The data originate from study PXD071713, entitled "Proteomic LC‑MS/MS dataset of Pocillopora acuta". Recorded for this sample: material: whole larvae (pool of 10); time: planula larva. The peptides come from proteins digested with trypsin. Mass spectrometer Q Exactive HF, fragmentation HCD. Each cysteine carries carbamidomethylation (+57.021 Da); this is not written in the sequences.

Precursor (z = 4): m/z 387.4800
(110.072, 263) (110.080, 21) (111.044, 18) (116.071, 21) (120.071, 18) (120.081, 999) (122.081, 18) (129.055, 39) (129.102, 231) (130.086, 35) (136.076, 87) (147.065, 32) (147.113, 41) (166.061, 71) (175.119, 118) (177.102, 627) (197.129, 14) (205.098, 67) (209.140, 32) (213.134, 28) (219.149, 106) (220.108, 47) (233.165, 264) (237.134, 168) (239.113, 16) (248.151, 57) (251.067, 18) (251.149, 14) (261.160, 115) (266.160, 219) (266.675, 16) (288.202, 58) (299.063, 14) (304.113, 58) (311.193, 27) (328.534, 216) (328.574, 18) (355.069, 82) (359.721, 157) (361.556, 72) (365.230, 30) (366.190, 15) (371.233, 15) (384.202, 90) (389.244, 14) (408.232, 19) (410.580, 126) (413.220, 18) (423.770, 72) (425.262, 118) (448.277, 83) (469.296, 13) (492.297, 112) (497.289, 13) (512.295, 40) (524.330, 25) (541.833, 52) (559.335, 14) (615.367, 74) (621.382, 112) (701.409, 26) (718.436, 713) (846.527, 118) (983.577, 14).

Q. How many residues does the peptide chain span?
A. The peptide is 13 residues long.

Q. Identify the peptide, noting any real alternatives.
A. GFIFVHKPPVHIR
Conf.: 0.99
Other possibilities: none

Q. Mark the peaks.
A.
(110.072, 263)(Imm-H) (110.080, 21)(?) (111.044, 18)(?) (116.071, 21)(?) (120.071, 18)(?) (120.081, 999)(Imm-F) (122.081, 18)(?) (129.055, 39)(?) (129.102, 231)(?) (130.086, 35)(?) (136.076, 87)(?) (147.065, 32)(?) (147.113, 41)(?) (166.061, 71)(?) (175.119, 118)(y1) (177.102, 627)(a2) (197.129, 14)(int. PV) (205.098, 67)(b2) (209.140, 32)(int. VH-CO) (213.134, 28)(y3^2) (219.149, 106)(?) (220.108, 47)(?) (233.165, 264)(int. FI-CO) (237.134, 168)(int. VH) (239.113, 16)(?) (248.151, 57)(?) (251.067, 18)(?) (251.149, 14)(int. HI) (261.160, 115)(int. FI) (266.160, 219)(int. HK) (266.675, 16)(?) (288.202, 58)(y2) (299.063, 14)(?) (304.113, 58)(?) (311.193, 27)(y5^2) (328.534, 216)(y8^3) (328.574, 18)(?) (355.069, 82)(?) (359.721, 157)(y6^2) (361.556, 72)(y9^3) (365.230, 30)(int. VHK) (366.190, 15)(?) (371.233, 15)(?) (384.202, 90)(int. FVH) (389.244, 14)(?) (408.232, 19)(y3-NH3) (410.580, 126)(y10^3) (413.220, 18)(?) (423.770, 72)(y7^2) (425.262, 118)(y3) (448.277, 83)(y11^3) (469.296, 13)(?) (492.297, 112)(y8^2) (497.289, 13)(int. IFVH) (512.295, 40)(b9^2) (524.330, 25)(y4) (541.833, 52)(y9^2) (559.335, 14)(?) (615.367, 74)(y10^2) (621.382, 112)(y5) (701.409, 26)(y6-NH3) (718.436, 713)(y6) (846.527, 118)(y7) (983.577, 14)(y8).

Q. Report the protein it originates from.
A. FACT complex subunit SSRP1 (pdam_00010506, A0A3M6V1C3, Pocillopora damicornis), residues 387 to 399 (shared; other genes: 1).

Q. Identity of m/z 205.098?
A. m/z 205.098 = b2; the first 2 residues (GF), charge 1+.

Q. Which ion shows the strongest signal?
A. m/z 120.081 is identified as Imm-F, representing the immonium ion of phenylalanine.

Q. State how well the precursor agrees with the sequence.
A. The theoretical value, m/z 387.4806, yields a relative error of -1.5 ppm.